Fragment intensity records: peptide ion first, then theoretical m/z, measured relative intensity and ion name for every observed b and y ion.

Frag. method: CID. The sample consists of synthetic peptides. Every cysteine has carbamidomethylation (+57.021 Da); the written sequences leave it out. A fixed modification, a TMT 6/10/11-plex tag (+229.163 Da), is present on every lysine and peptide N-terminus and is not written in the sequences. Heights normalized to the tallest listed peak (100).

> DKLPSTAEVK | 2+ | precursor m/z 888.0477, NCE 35
345.197|5 <b1+>
376.276|24 <y1+>
475.344|21 <y2+>
500.316|2 <b5++>
550.839|2 <b6++>
586.358|6 <b7++>
604.387|8 <y3+>
650.879|15 <b8++>
675.424|10 <y4+>
700.414|12 <b9++>
702.455|26 <b2+>
715.953|100 <y9++>
776.472|6 <y5+>
815.539|50 <b3+>
863.504|7 <y6+>
912.592|3 <b4+>
960.556|74 <y7+>
999.624|5 <b5+>
1073.640|15 <y8+>
1100.672|3 <b6+>
1171.709|5 <b7+>
1300.751|25 <b8+>
1399.820|19 <b9+>
1430.898|8 <y9+>

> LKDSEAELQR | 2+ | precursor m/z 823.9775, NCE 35
303.178|1 <y2+>
343.254|4 <b1+>
416.262|24 <y3+>
516.310|4 <b5++>
545.304|9 <y4+>
551.829|3 <b6++>
616.341|64 <y5+>
652.854|14 <y9++>
672.892|16 <b8++>
700.512|14 <b2+>
736.922|30 <b9++>
745.384|52 <y6+>
832.416|100 <y7+>
902.571|4 <b4+>
947.443|12 <y8+>
1031.614|28 <b5+>
1102.651|6 <b6+>
1231.693|28 <b7+>
1304.701|9 <y9+>
1344.777|6 <b8+>
1472.836|27 <b9+>

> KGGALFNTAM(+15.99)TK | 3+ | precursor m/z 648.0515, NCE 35
376.276|13 <y1+>
386.758|7 <b4++>
443.300|20 <b5++>
477.323|27 <y2+>
516.834|20 <b6++>
573.855|60 <b7++>
621.342|100 <y9++>
624.359|80 <y3+>
659.898|40 <b9++>
695.396|13 <y4+>
701.471|13 <b3+>
733.416|27 <b10++>
783.939|7 <b11++>
796.444|7 <y5+>
885.592|20 <b5+>
910.487|7 <y6+>
1032.661|7 <b6+>

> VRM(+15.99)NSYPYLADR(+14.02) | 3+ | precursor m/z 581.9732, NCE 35
189.135|21 <y1+>
243.174|2 <b2++>
304.162|2 <y2+>
316.691|3 <b3++>
326.177|1 <y5++>
329.239|2 <b1+>
373.713|2 <b4++>
375.199|12 <y3+>
417.229|8 <b5++>
456.235|1 <y7++>
485.340|6 <b2+>
488.283|7 <y4+>
498.760|15 <b6++>
499.751|4 <y8++>
547.287|8 <b7++>
556.772|4 <y9++>
628.818|6 <b8++>
630.290|2 <y10++>
651.346|5 <y5+>
685.360|9 <b9++>
720.879|8 <b10++>
746.418|90 <b4+>
748.399|38 <y6+>
778.392|100 <b11++>
833.450|1 <b5+>
911.462|5 <y7+>
996.513|3 <b6+>
998.494|2 <y8+>

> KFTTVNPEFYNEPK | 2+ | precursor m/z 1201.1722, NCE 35
376.276|9 <y1+>
473.328|100 <y2+>
587.428|24 <b1+>
602.371|9 <y3+>
688.403|11 <b8++>
716.414|13 <y4+>
734.497|12 <b2+>
761.937|7 <b9++>
835.544|11 <b3+>
843.469|4 <b10++>
879.477|23 <y5+>
900.490|10 <b11++>
907.962|1 <y13++>
936.592|23 <b4+>
965.012|7 <b12++>
1013.538|2 <b13++>
1026.546|35 <y6+>
1035.660|50 <b5+>
1149.703|94 <b6+>
1155.588|4 <y7+>
1246.756|4 <b7+>
1252.641|52 <y8+>
1366.684|39 <y9+>
1375.799|31 <b8+>
1465.752|8 <y10+>
1522.867|21 <b9+>
1566.800|11 <y11+>
1667.848|10 <y12+>
1685.930|14 <b10+>
1799.973|18 <b11+>
1814.916|13 <y13+>
1929.016|60 <b12+>

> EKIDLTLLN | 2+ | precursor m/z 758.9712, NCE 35
359.213|2 <b1+>
472.794|52 <b4++>
529.337|6 <b5++>
573.361|1 <y5+>
579.868|18 <y8++>
636.402|50 <b7++>
692.944|100 <b8++>
716.471|3 <b2+>
801.472|4 <y7+>
829.555|1 <b3+>
944.582|5 <b4+>
1057.666|2 <b5+>
1158.714|3 <b6+>
1271.797|2 <b7+>

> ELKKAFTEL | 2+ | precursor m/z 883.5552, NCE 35
359.213|12 <b1+>
472.297|6 <b2+>
509.261|1 <y4+>
580.298|15 <y5+>
593.910|58 <b4++>
629.429|75 <b5++>
647.910|9 <y7++>
702.963|100 <b6++>
704.452|50 <y8++>
753.487|100 <b7++>
829.555|17 <b3+>
937.556|11 <y6+>
1186.813|1 <b4+>
1257.850|2 <b5+>
1294.813|5 <y7+>
1407.898|5 <y8+>

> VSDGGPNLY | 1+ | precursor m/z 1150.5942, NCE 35
329.239|3 <b1+>
416.271|6 <b2+>
506.261|2 <y4+>
531.298|100 <b3+>
588.319|15 <b4+>
645.341|29 <b5+>
742.393|3 <b6+>
822.363|6 <y8+>
856.436|60 <b7+>
969.520|98 <b8+>

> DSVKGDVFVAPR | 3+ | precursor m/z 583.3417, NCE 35
272.172|2 <y2+>
343.209|2 <y3+>
345.197|7 <b1+>
531.298|100 <b3+>
589.346|3 <y5+>
609.364|3 <y9++>
653.874|18 <b8++>
688.414|34 <y6+>
703.408|24 <b9++>
738.927|16 <b10++>
787.453|7 <b11++>
803.441|1 <y7+>
860.462|2 <y8+>

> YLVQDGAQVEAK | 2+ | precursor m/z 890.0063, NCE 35
376.276|13 <y1+>
393.234|28 <b1+>
447.313|28 <y2+>
506.318|41 <b2+>
576.355|21 <y3+>
605.386|34 <b3+>
675.424|17 <y4+>
733.445|18 <b4+>
803.482|10 <y5+>
848.472|100 <b5+>
874.520|6 <y6+>
905.493|7 <b6+>
931.541|98 <y7+>
976.530|13 <b7+>
1046.568|26 <y8+>
1104.589|17 <b8+>
1174.627|25 <y9+>
1203.657|13 <b9+>
1273.695|24 <y10+>
1332.700|16 <b10+>
1386.779|14 <y11+>
1403.737|7 <b11+>

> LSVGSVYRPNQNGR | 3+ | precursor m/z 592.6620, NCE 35
175.119|3 <y1+>
232.140|2 <y2+>
294.646|1 <y5++>
343.254|25 <b1+>
346.183|5 <y3+>
421.223|1 <y7++>
430.286|14 <b2+>
474.242|6 <y4+>
502.755|8 <y8++>
529.355|14 <b3+>
546.324|48 <b8++>
552.289|4 <y9++>
586.376|61 <b4+>
588.285|5 <y5+>
624.316|14 <y11++>
651.872|16 <b10++>
673.408|52 <b5+>
685.338|100 <y6+>
715.901|21 <b11++>
717.366|92 <y13++>
772.477|53 <b6+>
801.433|69 <b13++>
935.540|10 <b7+>
1091.641|2 <b8+>

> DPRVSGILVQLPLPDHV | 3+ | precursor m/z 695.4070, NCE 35
255.145|3 <y2+>
345.197|35 <b1+>
467.225|9 <y4+>
534.324|2 <b8++>
580.309|2 <y5+>
583.858|3 <b9++>
622.374|2 <y11++>
647.888|17 <b10++>
677.362|12 <y6+>
704.430|12 <b11++>
752.956|5 <b12++>
790.446|2 <y7+>
809.498|25 <b13++>
821.986|1 <y15++>
870.512|100 <y16++>
915.538|12 <b15++>
918.504|2 <y8+>
954.557|2 <b7+>
1486.863|1 <y14+>

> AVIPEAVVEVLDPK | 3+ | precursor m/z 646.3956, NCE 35
376.276|2 <y1+>
400.276|1 <b2+>
473.328|100 <y2+>
513.360|9 <b3+>
514.813|3 <y7++>
588.355|48 <y3+>
610.413|2 <b4+>
701.440|17 <y4+>
739.455|1 <b5+>
800.508|4 <y5+>
810.492|3 <b6+>
909.561|8 <b7+>
929.551|2 <y6+>
1008.629|7 <b8+>
1137.672|3 <b9+>